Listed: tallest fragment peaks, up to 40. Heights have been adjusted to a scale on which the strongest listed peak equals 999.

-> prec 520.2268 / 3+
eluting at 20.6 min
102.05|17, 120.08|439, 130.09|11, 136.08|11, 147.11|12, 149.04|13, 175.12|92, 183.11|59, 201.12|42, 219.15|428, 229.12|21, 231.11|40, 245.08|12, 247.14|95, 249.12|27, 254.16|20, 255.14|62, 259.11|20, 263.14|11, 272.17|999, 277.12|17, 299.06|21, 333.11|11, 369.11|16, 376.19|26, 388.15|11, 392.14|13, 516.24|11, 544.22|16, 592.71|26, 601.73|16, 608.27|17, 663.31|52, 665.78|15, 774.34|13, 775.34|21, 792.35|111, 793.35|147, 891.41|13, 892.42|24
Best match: unidentified

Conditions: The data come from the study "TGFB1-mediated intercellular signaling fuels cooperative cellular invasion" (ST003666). Derived from Homo sapiens. Conditions of this sample: material: conditioned medium; strain: follower subpopulation. The digesting enzyme was trypsin. Instrument and fragmentation method: Thermo Orbitrap Fusion Lumos Tribrid, HCD.